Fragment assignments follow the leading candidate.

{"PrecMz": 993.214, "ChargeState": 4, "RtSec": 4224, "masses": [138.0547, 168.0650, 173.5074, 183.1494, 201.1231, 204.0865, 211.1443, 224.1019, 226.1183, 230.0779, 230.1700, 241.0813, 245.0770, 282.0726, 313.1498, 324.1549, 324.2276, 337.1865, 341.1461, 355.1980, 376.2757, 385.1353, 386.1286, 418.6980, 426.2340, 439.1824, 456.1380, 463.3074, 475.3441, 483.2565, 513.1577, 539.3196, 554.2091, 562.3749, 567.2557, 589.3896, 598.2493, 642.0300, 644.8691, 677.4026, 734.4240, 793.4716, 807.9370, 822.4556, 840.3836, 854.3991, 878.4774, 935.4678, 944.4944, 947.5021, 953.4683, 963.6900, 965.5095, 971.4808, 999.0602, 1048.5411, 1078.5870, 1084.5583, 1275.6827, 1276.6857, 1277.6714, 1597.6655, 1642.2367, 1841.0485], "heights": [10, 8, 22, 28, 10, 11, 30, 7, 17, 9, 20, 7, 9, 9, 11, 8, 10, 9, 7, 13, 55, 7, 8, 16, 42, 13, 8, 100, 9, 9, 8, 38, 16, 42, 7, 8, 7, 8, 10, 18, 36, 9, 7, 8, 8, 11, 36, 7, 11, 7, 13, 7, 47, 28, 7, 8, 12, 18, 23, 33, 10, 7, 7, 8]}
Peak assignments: 183.1494: a2, 201.1231: internal LS, 211.1443: b2, 226.1183: internal PQ, 230.0779: internal DN, 230.1700: tag ion, 245.0770: internal ED, 313.1498: internal PQS, 324.1549: internal PPE, 324.2276: internal PLL, 376.2757: y1, 426.2340: b4, 439.1824: internal PPED, 463.3074: y2, 483.2565: b5, 554.2091: internal PPEDD, 562.3749: y3, 644.8691: y11^2, 677.4026: y4, 734.4240: y5, 854.3991: b9-H2O, 878.4774: y7, 947.5021: y8-H2O, 953.4683: b10-H2O, 965.5095: y8, 971.4808: b10, 1078.5870: y9, 1084.5583: b11
Top candidate: LPQSGSQSSVIPSPPEDDEEEDNDEPLLSGSGDVSK(+229.16), probable
Calculated mass: 3968.8337 Da
From protein: Rab GTPase-activating protein 1 (RABGAP1, Q9Y3P9)
Location: 496-531
Taxon: Homo sapiens
Order taken from the database: L1-P2, Q3-S4, S6-V10, P12-E25, P26-L27, G30-S31

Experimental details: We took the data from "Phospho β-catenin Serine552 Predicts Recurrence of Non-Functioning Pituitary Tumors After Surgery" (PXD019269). Source species: Homo sapiens. The sample: material: pituitary tumour tissue; clinical group: non-functioning pituitary tumour; extract: TiO2 phosphopeptide enrichment; tmt channels: non-invasive/non-recurrent (126), invasive (127, 129), recurrent (130); fraction: bRPLC fraction 2. enzyme=trypsin. Data were collected with HCD fragmentation on LTQ Orbitrap.